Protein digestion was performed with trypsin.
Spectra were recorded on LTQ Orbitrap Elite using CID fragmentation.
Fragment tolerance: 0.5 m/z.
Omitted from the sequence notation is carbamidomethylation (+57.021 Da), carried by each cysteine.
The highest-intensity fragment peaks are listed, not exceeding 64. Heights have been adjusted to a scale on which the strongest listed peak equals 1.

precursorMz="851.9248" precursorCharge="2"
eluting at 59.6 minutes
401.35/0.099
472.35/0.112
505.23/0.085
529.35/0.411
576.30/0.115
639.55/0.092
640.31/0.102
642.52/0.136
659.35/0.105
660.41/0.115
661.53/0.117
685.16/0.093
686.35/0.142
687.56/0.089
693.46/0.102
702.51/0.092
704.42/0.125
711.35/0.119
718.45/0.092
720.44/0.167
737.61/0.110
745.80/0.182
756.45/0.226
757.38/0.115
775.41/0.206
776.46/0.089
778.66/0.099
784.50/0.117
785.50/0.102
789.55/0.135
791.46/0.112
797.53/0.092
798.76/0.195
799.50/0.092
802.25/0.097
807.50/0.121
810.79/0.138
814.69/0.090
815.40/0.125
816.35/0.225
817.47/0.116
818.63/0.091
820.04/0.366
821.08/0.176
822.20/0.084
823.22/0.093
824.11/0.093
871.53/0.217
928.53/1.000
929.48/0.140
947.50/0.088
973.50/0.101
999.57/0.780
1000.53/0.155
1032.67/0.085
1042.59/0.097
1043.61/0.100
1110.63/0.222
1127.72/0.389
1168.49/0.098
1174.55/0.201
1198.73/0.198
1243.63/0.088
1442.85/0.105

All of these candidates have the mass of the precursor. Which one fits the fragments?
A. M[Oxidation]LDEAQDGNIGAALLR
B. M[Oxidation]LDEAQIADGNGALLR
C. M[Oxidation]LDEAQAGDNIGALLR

The answer is C. A count of matched b and y ions gives 10 for A, 14 for B and 18 for C.

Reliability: near certain
Annotated peaks:
- 401.35: y3
- 472.35: y4
- 505.23: b4
- 529.35: y5
- 576.30: b5
- 642.52: y6
- 686.35: b6-H2O
- 704.42: b6
- 756.45: y7
- 775.41: b7
- 776.46: b7 isotope
- 778.66: y15++
- 815.40: b8-NH3
- 871.53: y8
- 928.53: y9
- 929.48: y9 isotope
- 947.50: b9
- 999.57: y10
- 1000.53: y10 isotope
- 1110.63: y11-NH3
- 1127.72: y11
- 1174.55: b11
- 1198.73: y12
- 1442.85: y14